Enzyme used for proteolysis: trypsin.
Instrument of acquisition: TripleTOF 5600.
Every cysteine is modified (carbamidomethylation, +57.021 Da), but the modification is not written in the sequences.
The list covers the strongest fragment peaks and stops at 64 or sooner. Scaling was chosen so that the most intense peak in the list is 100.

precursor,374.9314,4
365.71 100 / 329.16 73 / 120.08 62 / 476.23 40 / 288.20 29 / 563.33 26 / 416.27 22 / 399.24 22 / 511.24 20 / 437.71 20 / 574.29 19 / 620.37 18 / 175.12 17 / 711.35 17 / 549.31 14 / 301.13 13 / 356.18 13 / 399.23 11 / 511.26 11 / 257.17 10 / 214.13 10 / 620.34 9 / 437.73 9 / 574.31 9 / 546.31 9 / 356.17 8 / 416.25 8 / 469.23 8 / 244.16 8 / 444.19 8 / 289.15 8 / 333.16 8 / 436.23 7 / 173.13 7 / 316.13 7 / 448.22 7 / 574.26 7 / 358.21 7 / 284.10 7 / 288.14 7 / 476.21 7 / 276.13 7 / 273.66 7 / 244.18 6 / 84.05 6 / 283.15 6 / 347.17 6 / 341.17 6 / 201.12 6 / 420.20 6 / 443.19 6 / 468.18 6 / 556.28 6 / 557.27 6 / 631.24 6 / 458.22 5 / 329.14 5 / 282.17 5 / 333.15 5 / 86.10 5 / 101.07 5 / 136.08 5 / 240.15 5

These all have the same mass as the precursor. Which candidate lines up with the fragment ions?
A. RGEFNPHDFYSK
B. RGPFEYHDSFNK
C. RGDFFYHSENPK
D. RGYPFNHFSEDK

Final answer: C, RGDFFYHSENPK. Matches among the b and y ions: 1 for A, 1 for B, 11 for C and 1 for D.

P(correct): 0.99
Peak assignments:
329.16  b_3
120.08  imm(F)
476.23  b_4
511.24  y_8++
437.71  y_7++
574.29  y_5
711.35  y_6
356.18  y_6++
214.13  b_2
469.23  y_4-H2O
244.16  y_2
358.21  y_3
84.05  imm(E-H2O)
347.17  y_6-H2O++
341.17  y_8+++
468.18  internal-HSEN
556.28  y_5-H2O
557.27  y_5-NH3
458.22  b_4-H2O
136.08  imm(Y)